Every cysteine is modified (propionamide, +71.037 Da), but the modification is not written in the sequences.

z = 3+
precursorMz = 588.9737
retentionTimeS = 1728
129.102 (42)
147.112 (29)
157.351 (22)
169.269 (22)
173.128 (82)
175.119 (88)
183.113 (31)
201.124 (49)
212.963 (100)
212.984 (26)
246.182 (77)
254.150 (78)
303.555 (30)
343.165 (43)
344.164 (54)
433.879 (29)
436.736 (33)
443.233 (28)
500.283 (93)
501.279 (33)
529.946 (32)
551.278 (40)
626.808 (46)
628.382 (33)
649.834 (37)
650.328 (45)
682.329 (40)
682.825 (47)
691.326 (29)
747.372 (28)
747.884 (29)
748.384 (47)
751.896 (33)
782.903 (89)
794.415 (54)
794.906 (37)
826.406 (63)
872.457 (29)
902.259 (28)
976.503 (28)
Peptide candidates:
1. LSAIQHDQPM[Oxidation]KPLDR (near certain)
Error: +0.2 ppm | Intensity explained: 51% | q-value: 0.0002 | Neutral mass: 1763.899 Da | Residues whose order the peaks leave open: I4-Q5, H6-Q8, P9-M10, P12-D14
Fragment annotation:
mz,ion
173.128,a2+
175.119,y1+
183.113,b2-H2O+
201.124,b2+
254.150,b3-H2O+
436.736,y7++
500.283,y4+
551.278,y14+++
626.808,y10++
628.382,y5+
682.329,y11-NH3++
682.825,y11-NH3++ isotope
747.372,y12++
782.903,y13++
794.415,y14-CH4SO++
826.406,y14++
872.457,y7+

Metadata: Species of origin: Bos taurus. Conditions of this sample: strain: German Holstein; material: kidney cortex and medulla; medium: total mixed ration, 15% crude protein. Peptides were generated by digestion with trypsin. These spectra were measured on Q Exactive HF.